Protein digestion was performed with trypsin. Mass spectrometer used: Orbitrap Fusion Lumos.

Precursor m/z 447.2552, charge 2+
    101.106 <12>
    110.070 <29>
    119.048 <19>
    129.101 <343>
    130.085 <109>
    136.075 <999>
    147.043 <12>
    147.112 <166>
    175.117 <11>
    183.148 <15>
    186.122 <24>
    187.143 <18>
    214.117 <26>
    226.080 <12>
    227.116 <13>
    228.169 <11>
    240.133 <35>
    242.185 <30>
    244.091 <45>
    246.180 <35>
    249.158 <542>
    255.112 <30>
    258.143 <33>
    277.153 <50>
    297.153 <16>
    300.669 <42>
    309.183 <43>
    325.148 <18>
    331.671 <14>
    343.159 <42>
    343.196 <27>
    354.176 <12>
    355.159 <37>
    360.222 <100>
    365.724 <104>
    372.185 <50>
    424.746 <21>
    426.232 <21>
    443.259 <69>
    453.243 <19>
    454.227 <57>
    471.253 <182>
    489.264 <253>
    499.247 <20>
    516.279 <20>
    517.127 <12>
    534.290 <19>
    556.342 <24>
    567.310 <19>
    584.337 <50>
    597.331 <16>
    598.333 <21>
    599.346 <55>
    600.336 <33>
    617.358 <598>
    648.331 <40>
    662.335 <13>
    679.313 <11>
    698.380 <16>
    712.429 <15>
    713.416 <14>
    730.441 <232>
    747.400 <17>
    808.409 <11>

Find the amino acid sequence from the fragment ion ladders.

From precursor m/z 447.2552 and charge 2+, the neutral mass comes to 892.496 Da.

y fragments, read from the C-terminus, starting with one water and one proton (19.018):
y1 147.112: +128.094 = K
y2 246.180: +99.068 = V
y3 360.222: +114.042 = N
y4 489.264: +129.042 = E
y5 617.358: +128.094 = K
y6 730.441: +113.083 = L/I
Last y ion to MH+: 163.06 = Y

Take a proton (1.007) as the start and read the b series from the N-terminus:
b2 277.153: +276.146 = a gap that fits L/I + Y (order open)
b4 534.290: +257.137 = a gap that fits E + K, or R + T (order open)
b5 648.331: +114.041 = N
b6 747.400: +99.069 = V
The last b ion falls 128.09 short of MH+ minus water, which corresponds to K

Matched peptide: YLKENVK. Calculated mass: 892.502 Da. These steps cannot tell L from I.

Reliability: 0.99
Peak annotations: {"101.106": "imm K", "129.101": "y1-H2O", "130.085": "y1-NH3", "136.075": "imm Y", "147.112": "y1", "186.122": "int NV-CO", "214.117": "int NV", "226.080": "int EN-H2O", "228.169": "y2-H2O", "240.133": "int KE-H2O", "242.185": "int LK", "244.091": "int EN", "246.180": "y2", "249.158": "a2", "258.143": "int KE", "277.153": "b2", "300.669": "y5-NH3(2+)", "309.183": "y5(2+)", "325.148": "int ENV-H2O", "343.159": "int ENV", "343.196": "y3-NH3", "354.176": "int KEN-H2O", "360.222": "y3", "365.724": "y6(2+)", "372.185": "int KEN", "471.253": "y4-H2O", "489.264": "y4", "516.279": "b4-H2O", "534.290": "b4", "599.346": "y5-H2O", "600.336": "y5-NH3", "617.358": "y5", "648.331": "b5", "712.429": "y6-H2O", "713.416": "y6-NH3", "730.441": "y6", "747.400": "b6"}